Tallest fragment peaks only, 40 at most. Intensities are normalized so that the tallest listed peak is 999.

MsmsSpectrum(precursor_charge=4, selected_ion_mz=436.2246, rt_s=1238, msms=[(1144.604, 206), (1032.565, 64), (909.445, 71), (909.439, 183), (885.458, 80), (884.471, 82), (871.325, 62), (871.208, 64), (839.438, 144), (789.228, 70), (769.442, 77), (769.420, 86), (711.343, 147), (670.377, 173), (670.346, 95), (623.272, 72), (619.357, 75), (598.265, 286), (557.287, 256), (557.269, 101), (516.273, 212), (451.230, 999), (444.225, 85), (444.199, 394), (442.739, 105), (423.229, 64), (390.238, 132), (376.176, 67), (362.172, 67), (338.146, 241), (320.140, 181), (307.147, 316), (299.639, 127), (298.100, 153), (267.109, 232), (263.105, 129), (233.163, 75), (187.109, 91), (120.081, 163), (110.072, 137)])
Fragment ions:
imm(H): 110.072
imm(F): 120.081
internal FD: 263.105
b2: 267.109
b5^2: 299.639
y2: 307.147
b3-H2O: 320.140
b3: 338.146
internal FDV: 362.172
y7^2: 442.739
y3: 444.199
b4: 451.230
y8^2: 516.273
y4: 557.287
b5: 598.265
y5: 670.377
b6: 711.343
y6: 769.442
y7: 884.471
b8-CH4SO: 909.445
y9: 1144.604
First choice: HEALM[Oxidation]LFDVLLHC[Carbamidomethyl]K (uncertain, 50%) or HEALM[Oxidation]LFDVLIHC[Carbamidomethyl]K (uncertain, 50%)
Neutral mass: 1740.869 Da

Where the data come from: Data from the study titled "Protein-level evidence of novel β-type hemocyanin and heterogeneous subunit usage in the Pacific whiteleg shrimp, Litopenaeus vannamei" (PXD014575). Source species: Penaeus vannamei. The sample: material: hemolymph. Digestion protease: trypsin. Spectra from TripleTOF 5600.